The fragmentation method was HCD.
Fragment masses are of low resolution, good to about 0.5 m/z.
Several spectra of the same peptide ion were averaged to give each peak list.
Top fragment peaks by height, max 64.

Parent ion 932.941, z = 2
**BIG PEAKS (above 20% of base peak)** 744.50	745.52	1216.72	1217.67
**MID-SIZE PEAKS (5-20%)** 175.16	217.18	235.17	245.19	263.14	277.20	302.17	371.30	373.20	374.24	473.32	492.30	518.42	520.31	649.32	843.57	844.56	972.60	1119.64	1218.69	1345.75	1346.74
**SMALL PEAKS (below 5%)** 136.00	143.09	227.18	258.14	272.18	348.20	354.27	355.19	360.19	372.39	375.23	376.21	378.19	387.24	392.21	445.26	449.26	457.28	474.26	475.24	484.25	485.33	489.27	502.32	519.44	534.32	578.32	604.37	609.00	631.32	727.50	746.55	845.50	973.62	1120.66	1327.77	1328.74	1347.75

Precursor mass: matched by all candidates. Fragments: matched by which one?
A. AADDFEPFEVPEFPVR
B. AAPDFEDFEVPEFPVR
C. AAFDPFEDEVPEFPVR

Candidate A: AADDFEPFEVPEFPVR.

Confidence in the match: 0.99
Fragment matches:
143.09  b2
175.16  y1
258.14  b3
354.27  y3-NH3
371.30  y3
372.39  y3 isotope
373.20  b4
492.30  a5
502.32  b5-H2O
518.42  y4
519.44  y4 isotope
520.31  b5
609.00  y10^2+
631.32  b6-H2O
649.32  b6
727.50  y6-NH3
744.50  y6
745.52  y6 isotope
843.57  y7
844.56  y7 isotope
972.60  y8
973.62  y8 isotope
1119.64  y9
1120.66  y9 isotope
1216.72  y10
1217.67  y10 isotope
1327.77  y11-H2O
1345.75  y11
1346.74  y11 isotope